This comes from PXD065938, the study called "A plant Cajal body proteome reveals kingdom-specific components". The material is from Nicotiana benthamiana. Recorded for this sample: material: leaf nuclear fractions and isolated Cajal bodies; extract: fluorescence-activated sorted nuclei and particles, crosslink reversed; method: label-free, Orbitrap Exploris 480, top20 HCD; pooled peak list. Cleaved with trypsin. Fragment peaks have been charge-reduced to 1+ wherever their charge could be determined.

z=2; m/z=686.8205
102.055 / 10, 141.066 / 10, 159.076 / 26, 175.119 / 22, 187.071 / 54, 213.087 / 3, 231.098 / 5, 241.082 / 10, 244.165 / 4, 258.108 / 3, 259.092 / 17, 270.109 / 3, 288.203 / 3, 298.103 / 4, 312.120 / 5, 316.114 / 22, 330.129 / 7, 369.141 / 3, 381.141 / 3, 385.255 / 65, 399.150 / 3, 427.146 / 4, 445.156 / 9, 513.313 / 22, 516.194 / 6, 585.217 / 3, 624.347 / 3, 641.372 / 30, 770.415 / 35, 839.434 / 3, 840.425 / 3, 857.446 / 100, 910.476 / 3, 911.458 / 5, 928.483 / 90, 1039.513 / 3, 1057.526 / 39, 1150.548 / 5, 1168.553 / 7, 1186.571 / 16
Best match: GEEEASEQQPIR - almost certain
Molecular formula: C55H89N17O24
Calculated mass: 1371.6266 Da
Share of listed intensity explained: 95%
Stretches of unproven order: G1-E2
Interpreted peaks:
mz,ion
102.055,imm. E
159.076,a(2)
175.119,y(1)
187.071,b(2)
231.098,int. EE-CO
241.082,int. EE-H2O
258.108,int. EQ
259.092,int. EE
288.203,y(2)
298.103,b(3)-H2O
312.120,int. EEA-H2O
316.114,b(3)
330.129,int. EEA
385.255,y(3)
427.146,b(4)-H2O
445.156,b(4)
513.313,y(4)
516.194,b(5)
585.217,b(6)-H2O
624.347,y(5)-NH3
641.372,y(5)
770.415,y(6)
839.434,y(7)-H2O
840.425,y(7)-NH3
857.446,y(7)
910.476,y(8)-H2O
911.458,y(8)-NH3
928.483,y(8)
1039.513,y(9)-H2O
1057.526,y(9)
1168.553,y(10)-H2O
1186.571,y(10)